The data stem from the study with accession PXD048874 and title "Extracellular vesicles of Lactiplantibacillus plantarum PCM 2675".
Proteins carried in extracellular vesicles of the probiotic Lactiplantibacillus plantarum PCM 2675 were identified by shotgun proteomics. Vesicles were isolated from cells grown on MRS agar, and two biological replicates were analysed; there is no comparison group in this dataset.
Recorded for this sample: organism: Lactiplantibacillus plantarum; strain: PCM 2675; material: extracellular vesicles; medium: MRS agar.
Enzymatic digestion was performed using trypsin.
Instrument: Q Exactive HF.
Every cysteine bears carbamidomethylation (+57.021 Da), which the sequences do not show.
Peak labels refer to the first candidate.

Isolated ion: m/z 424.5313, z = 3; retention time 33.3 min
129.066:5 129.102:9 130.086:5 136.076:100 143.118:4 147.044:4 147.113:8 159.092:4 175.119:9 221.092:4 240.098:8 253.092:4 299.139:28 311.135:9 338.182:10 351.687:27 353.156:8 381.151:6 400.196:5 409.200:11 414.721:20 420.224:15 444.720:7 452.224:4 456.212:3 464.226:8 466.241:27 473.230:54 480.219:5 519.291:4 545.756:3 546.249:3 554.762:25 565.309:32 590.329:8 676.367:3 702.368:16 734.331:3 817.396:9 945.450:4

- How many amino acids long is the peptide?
  A total of 10 residues.

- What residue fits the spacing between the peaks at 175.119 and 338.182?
  Peak-to-peak difference 163.063; matches tyrosine (Y), residue mass 163.063.

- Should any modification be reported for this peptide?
  No reportable modification.

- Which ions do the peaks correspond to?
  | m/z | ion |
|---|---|
| 175.12 | y1 |
| 338.18 | y2 |
| 466.24 | y3 |
| 565.31 | y4 |
| 702.37 | y5 |
| 351.69 | y5²⁺ |
| 817.40 | y6 |
| 409.20 | y6²⁺ |
| 444.72 | y7²⁺ |
| 945.45 | y8 |
| 473.23 | y8²⁺ |
| 554.76 | y9²⁺ |
| 400.20 | y6-H2O²⁺ |
| 464.23 | y8-H2O²⁺ |
| 545.76 | y9-H2O²⁺ |
| 546.25 | y9-NH3²⁺ |
| 299.14 | a2 |
| 129.07 | internal GA |
| 221.09 | internal YG |
| 253.09 | internal DH |
| 381.15 | internal GADH |
| 480.22 | internal DHVQ |
| 136.08 | Y immonium |

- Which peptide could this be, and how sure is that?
  YYGADHVQYR (0.99)

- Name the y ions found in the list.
  y1, y2, y3, y4, y5, y6, y7, y8 and y9.